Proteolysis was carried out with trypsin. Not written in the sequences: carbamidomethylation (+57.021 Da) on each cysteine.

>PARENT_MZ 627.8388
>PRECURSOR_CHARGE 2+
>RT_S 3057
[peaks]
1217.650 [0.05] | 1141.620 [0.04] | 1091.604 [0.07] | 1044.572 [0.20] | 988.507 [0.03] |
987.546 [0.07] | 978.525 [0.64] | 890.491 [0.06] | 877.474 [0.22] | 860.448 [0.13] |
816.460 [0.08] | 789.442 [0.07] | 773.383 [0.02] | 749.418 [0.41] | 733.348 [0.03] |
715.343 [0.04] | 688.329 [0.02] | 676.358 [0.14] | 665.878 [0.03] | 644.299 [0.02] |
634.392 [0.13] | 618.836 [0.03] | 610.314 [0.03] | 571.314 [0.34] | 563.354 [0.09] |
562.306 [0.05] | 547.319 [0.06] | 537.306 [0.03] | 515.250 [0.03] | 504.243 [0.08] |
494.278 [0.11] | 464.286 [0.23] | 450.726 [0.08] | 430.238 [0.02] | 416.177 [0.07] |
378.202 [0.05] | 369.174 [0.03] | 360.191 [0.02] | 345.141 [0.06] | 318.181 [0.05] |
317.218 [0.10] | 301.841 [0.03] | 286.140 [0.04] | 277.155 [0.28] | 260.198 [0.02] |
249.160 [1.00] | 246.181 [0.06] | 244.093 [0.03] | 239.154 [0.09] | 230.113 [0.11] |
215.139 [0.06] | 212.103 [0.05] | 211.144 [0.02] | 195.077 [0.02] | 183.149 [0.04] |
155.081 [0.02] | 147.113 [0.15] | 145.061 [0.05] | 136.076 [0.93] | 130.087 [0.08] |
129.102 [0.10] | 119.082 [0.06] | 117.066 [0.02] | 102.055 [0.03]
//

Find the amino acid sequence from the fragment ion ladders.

Neutral precursor mass: 1253.663 Da, from m/z 627.8388 at charge 2+.

Here is the y series, read from the C-terminus and starting from water plus a proton (19.018):
y1 147.113: +128.095 = K
y2 246.181: +99.068 = V
y3 317.218: +71.037 = A
y4 464.286: +147.068 = F
y5 563.354: +99.068 = V
y6 634.392: +71.038 = A
y7 749.418: +115.026 = D
y8 877.474: +128.056 = Q
y9 978.525: +101.051 = T
y10 1091.604: +113.079 = L/I
What is left from the last y ion to MH+: 163.07 = Y

b ladder, starting at 1.007 for a proton, read from the N-terminus:
b2 277.155: +276.148 = a gap, perhaps L/I + Y
b3 378.202: +101.047 = T

The matched peptide reads YLTQDAVFAVK and has a calculated mass of 1253.666 Da. The steps do not tell L from I, so the letters chosen there are not shown by the ladders.

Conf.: confident
Ion assignments:
m/z 129.102: y1-H2O
m/z 130.087: y1-NH3
m/z 136.076: immonium Y
m/z 147.113: y1
m/z 212.103: internal TQ-H2O
m/z 215.139: internal LT
m/z 230.113: internal TQ
m/z 244.093: internal QD
m/z 246.181: y2
m/z 249.160: a2
m/z 277.155: b2
m/z 286.140: internal DAV
m/z 317.218: y3
m/z 318.181: internal AVF
m/z 345.141: internal TQD
m/z 360.191: b3-H2O
m/z 378.202: b3
m/z 416.177: internal TQDA
m/z 430.238: y8-H2O^2
m/z 464.286: y4
m/z 537.306: y10-H2O^2
m/z 563.354: y5
m/z 618.836: precursor-H2O^2
m/z 634.392: y6
m/z 749.418: y7
m/z 773.383: b7-H2O
m/z 860.448: y8-NH3
m/z 877.474: y8
m/z 978.525: y9
m/z 1091.604: y10